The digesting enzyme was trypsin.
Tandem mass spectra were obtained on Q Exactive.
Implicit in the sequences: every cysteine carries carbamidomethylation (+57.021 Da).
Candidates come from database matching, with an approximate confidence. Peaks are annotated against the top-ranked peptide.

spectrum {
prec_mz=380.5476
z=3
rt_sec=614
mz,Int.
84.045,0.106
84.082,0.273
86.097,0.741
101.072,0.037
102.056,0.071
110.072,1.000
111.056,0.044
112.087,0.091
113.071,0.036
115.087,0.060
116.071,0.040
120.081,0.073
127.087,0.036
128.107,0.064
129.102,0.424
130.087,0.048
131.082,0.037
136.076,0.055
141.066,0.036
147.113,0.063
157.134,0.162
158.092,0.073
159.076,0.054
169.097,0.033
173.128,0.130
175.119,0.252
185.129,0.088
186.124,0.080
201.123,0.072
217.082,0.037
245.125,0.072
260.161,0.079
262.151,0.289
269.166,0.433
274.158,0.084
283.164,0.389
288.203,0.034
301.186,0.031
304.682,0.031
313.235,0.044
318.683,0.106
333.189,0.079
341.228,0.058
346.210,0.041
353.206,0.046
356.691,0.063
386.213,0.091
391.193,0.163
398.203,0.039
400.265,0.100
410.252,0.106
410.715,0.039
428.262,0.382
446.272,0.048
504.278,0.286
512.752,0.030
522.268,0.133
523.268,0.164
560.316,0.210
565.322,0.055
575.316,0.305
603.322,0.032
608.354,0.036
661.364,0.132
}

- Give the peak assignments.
  175.119 is y1 +R | 262.151 is y2 +S | 391.193 is y3 +E | 504.278 is y4 +L | 575.316 is y5 +A | 356.691 is y6(2+) +H | 341.228 is b3 +RAL | 428.262 is b4 +S | 565.322 is b5 +H | 283.164 is b5(2+) | 318.683 is b6(2+) +A | 158.092 is y1-NH3 | 245.125 is y2-NH3 | 410.252 is b4-H2O | 274.158 is b5-H2O(2+) | 313.235 is a3 | 400.265 is a4 | 157.134 is int AL-CO | 173.128 is int LS-CO | 185.129 is int AL | 201.123 is int LS | 217.082 is int ES | 84.045 is immonium E-H2O | 86.097 is immonium L/I | 102.056 is immonium E | 110.072 is immonium H | 112.087 is immonium R-NH3

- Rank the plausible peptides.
  RALSHALESR
Probability correct: 99%

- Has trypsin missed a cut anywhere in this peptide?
  n = 1; after R1.

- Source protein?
  WD domain G-beta repeat/PBS lyase HEAT-like repeat protein (MXAN_0142, Q1DFZ8), residues 548 to 557.